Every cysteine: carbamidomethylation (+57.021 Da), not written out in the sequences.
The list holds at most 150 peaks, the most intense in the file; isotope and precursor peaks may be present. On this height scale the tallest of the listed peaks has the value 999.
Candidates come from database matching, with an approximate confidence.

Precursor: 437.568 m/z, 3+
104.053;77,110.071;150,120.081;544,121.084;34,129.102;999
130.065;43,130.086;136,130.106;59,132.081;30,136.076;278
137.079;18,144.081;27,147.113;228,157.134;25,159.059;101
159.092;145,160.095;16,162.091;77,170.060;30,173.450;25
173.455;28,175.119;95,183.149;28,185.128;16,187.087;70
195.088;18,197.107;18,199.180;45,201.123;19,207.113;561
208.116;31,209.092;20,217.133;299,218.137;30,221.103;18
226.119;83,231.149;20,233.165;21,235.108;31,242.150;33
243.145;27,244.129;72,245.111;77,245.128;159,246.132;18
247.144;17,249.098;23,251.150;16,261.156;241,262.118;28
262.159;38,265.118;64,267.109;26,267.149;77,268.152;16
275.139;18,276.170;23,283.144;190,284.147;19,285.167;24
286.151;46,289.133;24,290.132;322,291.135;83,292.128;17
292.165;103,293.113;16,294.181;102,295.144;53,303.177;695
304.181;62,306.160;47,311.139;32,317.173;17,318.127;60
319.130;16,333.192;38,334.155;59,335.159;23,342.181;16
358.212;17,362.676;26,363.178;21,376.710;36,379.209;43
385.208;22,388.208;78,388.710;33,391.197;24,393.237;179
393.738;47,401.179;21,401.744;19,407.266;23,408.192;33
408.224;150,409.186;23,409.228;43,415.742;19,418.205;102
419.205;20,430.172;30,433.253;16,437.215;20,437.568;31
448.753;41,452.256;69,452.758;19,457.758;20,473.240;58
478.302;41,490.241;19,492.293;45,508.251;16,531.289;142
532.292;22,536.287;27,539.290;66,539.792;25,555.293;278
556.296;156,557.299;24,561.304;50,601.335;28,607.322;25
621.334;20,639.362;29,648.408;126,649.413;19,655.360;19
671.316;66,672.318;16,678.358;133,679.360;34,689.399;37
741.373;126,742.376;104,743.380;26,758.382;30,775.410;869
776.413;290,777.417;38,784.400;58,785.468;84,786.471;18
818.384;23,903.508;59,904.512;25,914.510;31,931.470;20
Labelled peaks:
y1+ +R	175.119
y2+ +Q	303.177
y3+ +D	418.205
y4+ +I	531.289
y5+ +F	678.358
y6+ +P	775.410
y6++	388.208
y7+ +K	903.508
y7++	452.256
y9++ +FY	607.322
b2+ +PF	245.128
b3+ +Y	408.192
b4+ +K	536.287
b5++ +P	317.173
y2-H2O+	285.167
y2-NH3+	286.151
y3-NH3+	401.179
y6-NH3+	758.382
a2+	217.133
parent+++	437.568
internal PFI	358.212
internal PFID	473.240
Imm-F	120.081
Imm-Y	136.076
Imm-F M+1	121.084
Imm-Y M+1	137.079
a2+ M+1	218.137
b2+ M+1	246.132
y2+ M+1	304.181
y6++ M+1	388.710
y3+ M+1	419.205
y7++ M+1	452.758
y4+ M+1	532.292
y5+ M+1	679.360
y6+ M+1	776.413
y6+ M+2	777.417
y7+ M+1	904.512
Leading candidate: PFYKPFIDQR
Confidence in the match: 99%
Mods: none
Formula: C64H91N15O15
Cleavages seen: 9 of 9
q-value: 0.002
Peptide ends: one end was not made by the enzyme
Stretches of unproven order: none

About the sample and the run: The study covers Sulfurospirillum multivorans and Sulfurospirillum cavolei NBRC 109482. The sample: material: cells; extract: crude extract, short SDS gel cleanup. The proteins had been digested by trypsin. Instrument: Orbitrap Fusion; fragmentation: HCD.